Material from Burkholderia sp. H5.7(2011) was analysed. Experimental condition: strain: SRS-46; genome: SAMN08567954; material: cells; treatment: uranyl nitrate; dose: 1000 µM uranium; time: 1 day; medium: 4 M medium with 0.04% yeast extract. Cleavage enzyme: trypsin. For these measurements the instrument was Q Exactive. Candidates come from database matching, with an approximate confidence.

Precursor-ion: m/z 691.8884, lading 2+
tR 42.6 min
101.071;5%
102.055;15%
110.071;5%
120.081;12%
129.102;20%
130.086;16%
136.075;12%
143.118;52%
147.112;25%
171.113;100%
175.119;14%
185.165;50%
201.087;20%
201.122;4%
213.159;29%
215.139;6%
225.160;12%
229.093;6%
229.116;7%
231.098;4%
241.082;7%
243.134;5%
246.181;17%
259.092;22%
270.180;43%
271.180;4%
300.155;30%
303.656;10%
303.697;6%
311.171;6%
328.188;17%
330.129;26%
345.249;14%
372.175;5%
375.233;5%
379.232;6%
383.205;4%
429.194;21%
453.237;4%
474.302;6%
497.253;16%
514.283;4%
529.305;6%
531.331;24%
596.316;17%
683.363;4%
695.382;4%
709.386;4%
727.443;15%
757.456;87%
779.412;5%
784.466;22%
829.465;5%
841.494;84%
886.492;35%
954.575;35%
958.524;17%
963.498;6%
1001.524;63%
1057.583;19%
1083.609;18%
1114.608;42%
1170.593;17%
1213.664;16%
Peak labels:
ion	m/z
y1	147.112
y2	246.181
y3	345.249
y4	531.331
y6	727.443
y7	784.466
y8	841.494
y9	954.575
y10	1083.609
b2	171.113
b3	300.155
b4	429.194
y1-H2O	129.102
y1-NH3	130.086
a2	143.118
prec-NH3++	683.363
internal-GGPV	311.171
internal-AEE	330.129
internal-EEL	372.175
internal-PVW	383.205
imm(E)	102.055
Proposed sequence: VAEELGGPVWVVK, very strong
Modified residues: none
Elemental formula: C65H103N15O18
Precursor mass error: +1.2 ppm
Matched intensity: 45%
Backbone bonds with an ion: 10 of 12
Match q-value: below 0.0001
Precursor neutral mass: 1381.762 Da
Residues whose order the peaks leave open: V1-A2, P8-V9